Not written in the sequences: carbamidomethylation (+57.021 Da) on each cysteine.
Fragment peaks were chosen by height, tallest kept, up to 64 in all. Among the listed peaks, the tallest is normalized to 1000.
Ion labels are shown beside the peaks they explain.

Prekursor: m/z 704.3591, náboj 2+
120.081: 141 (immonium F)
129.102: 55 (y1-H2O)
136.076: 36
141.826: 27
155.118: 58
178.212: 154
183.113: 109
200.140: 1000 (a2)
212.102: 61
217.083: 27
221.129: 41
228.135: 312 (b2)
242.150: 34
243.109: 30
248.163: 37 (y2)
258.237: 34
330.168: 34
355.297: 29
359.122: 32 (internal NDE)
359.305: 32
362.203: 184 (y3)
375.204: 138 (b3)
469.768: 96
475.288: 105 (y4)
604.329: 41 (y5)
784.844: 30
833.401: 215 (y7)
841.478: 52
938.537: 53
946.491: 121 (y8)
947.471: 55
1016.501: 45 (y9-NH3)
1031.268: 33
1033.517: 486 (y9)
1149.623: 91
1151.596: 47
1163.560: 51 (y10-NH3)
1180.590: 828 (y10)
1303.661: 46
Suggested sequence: NIFSLNDEINTK
ID confidence: high
Mods: none
Molecular formula: C61H98N16O22
Calculated monoisotopic mass: 1406.7042 Da
Mass error: -0.4 ppm
Bond coverage: 8 of 11
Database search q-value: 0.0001
Order taken from the database: N1-I2, N6-D7, T11-K12

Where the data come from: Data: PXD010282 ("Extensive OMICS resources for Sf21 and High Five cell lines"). The study covers Spodoptera frugiperda and Trichoplusia ni. The sample: strain: High Five; material: cells; extract: tryptic peptides, high pH reversed-phase prefractionated; method: MaxQuant Andromeda peak list, HCD FTMS. Digestion of the proteins employed trypsin. These are deconvoluted peaks, so an ion of higher charge, the precursor included, can appear at its 1+ m/z.